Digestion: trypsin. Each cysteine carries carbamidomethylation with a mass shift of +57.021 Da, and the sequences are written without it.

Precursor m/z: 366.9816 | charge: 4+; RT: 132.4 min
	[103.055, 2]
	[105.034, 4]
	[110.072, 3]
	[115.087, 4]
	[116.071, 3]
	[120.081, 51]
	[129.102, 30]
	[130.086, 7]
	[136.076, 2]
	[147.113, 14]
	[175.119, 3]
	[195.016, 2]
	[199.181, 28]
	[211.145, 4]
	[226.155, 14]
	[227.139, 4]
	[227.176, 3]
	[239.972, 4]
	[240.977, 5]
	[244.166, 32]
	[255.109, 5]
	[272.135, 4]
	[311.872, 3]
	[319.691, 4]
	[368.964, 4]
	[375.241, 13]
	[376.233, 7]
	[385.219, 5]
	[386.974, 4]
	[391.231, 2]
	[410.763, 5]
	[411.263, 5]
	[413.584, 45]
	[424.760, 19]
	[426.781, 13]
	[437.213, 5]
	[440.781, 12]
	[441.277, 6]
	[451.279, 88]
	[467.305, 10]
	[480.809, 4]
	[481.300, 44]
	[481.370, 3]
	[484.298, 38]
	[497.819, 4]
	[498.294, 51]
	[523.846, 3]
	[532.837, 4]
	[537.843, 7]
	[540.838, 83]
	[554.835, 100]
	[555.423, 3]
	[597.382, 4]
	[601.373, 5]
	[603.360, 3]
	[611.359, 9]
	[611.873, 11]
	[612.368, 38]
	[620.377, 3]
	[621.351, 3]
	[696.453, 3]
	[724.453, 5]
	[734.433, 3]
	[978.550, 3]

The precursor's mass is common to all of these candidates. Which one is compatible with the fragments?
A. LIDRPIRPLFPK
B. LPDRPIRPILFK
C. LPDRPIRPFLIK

Candidate A, LIDRPIRPLFPK.

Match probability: 0.98
Fragment matches:
m/z 451.279: y11+++
m/z 120.081: Imm-F
m/z 413.584: y10+++
m/z 481.300: b8++
m/z 244.166: y2+
m/z 129.102: y1-H2O+
m/z 199.181: a2+
m/z 226.155: y2-H2O+
m/z 147.113: y1+
m/z 375.241: y9+++
m/z 611.359: y10-NH3++
m/z 130.086: y1-NH3+
m/z 537.843: b9++
m/z 385.219: internal IDR
m/z 601.373: y5+
m/z 724.453: internal PIRPLF
m/z 227.139: y2-NH3+
m/z 211.145: internal PI
m/z 272.135: internal DR
m/z 227.176: b2+
m/z 391.231: y3+